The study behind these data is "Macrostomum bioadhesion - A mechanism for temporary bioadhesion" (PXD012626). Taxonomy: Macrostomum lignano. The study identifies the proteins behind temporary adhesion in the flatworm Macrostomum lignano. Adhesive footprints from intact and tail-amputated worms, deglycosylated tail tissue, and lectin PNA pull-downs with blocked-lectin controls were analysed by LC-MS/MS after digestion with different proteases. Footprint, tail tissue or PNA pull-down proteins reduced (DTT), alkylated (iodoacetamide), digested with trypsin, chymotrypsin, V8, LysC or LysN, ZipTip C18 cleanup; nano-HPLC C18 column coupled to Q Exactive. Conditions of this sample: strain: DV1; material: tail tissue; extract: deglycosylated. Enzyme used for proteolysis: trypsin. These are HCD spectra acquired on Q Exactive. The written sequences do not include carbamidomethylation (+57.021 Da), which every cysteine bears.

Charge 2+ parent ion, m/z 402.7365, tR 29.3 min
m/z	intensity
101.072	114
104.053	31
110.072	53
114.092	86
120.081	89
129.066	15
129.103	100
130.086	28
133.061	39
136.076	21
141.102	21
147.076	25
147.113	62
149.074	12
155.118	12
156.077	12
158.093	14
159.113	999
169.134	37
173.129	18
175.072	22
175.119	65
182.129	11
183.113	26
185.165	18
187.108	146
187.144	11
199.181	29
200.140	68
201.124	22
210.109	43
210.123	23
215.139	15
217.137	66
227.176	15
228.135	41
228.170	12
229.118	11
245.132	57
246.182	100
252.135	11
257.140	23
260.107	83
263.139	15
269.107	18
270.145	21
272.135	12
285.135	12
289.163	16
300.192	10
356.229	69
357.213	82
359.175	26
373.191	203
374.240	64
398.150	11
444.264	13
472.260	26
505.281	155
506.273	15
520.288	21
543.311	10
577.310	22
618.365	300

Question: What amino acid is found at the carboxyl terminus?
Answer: K (lysine).

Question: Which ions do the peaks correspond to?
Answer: [(147.113, "y1"), (246.182, "y2"), (374.240, "y3"), (505.281, "y4"), (618.365, "y5"), (187.108, "b2"), (300.192, "b3"), (129.103, "y1-H2O"), (130.086, "y1-NH3"), (228.170, "y2-H2O"), (356.229, "y3-H2O"), (357.213, "y3-NH3"), (159.113, "a2"), (200.140, "int QV-CO"), (217.137, "int LM-CO"), (228.135, "int QV"), (245.132, "int LM"), (260.107, "int MQ"), (359.175, "int MQV"), (373.191, "int LMQ"), (472.260, "int VLMQ"), (101.072, "Imm-Q"), (104.053, "Imm-M")]

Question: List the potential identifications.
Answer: SVLMQVK
Confidence: almost certain